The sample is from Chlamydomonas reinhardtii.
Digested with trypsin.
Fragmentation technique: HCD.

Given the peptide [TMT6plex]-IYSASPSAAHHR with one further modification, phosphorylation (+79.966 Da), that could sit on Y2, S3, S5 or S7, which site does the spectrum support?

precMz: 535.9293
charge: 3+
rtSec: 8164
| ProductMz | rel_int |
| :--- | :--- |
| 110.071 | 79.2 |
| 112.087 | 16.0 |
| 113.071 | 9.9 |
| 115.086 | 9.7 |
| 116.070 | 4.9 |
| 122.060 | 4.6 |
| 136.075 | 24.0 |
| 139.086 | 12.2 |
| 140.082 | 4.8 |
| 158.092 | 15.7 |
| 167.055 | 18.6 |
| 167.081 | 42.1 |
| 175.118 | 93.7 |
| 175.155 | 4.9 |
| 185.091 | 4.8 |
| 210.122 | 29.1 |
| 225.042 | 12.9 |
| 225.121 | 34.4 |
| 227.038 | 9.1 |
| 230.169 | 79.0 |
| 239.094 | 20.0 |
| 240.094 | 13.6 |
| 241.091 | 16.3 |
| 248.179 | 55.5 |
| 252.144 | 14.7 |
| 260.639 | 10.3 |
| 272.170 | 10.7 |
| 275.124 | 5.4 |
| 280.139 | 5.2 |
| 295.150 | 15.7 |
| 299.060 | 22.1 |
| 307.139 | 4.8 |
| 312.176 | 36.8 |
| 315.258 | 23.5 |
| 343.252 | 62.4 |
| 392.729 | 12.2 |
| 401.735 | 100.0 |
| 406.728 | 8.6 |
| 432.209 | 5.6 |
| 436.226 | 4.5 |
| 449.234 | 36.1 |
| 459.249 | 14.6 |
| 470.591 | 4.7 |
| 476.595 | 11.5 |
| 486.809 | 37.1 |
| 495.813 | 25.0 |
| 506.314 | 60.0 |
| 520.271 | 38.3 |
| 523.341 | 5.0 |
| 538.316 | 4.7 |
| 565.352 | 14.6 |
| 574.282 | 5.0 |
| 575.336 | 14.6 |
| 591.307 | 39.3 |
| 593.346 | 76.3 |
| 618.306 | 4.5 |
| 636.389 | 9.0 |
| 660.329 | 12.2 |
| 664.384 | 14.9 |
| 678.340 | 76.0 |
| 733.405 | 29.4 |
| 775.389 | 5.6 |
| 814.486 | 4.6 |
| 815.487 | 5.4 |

S5 fits b3 at 593.346 and b4 at 664.384; the alternative, S3, fails to. y6 at 678.340 and y7 at 775.389 can be matched with the modification on S5, but not with it on S7. When tested against b2 at 506.314, b3 at 593.346 and b4 at 664.384, the placement at S5 holds and the placement at Y2 does not. The modification is placed on S5, which gives [TMT6plex]-IYSAS[Phospho]PSAAHHR.

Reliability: 90%
Alternative assignments: [TMT6plex]-IYSASPS[Phospho]AAHHR - 10%
Fragment matches for the leading candidate:
- H immonium, 110.07
- R-NH3 immonium, 112.09
- Y immonium, 136.08
- y1-NH3, 158.09
- int. PS-H2O, 167.08
- y1, 175.12
- int. PS, 185.09
- y3(2+), 225.12
- intact tag, 230.17
- y4(2+), 260.64
- int. HH, 275.12
- int. AAH, 280.14
- y2-NH3, 295.15
- y2, 312.18
- a1, 315.26
- b1, 343.25
- y3-NH3, 432.21
- y3, 449.23
- b2, 506.31
- y4, 520.27
- a3, 565.35
- y5-NH3, 574.28
- b3-H2O, 575.34
- y5, 591.31
- b3, 593.35
- a4, 636.39
- y6-H2O, 660.33
- b4, 664.38
- y6, 678.34
- b5-H3PO4, 733.41
- y7, 775.39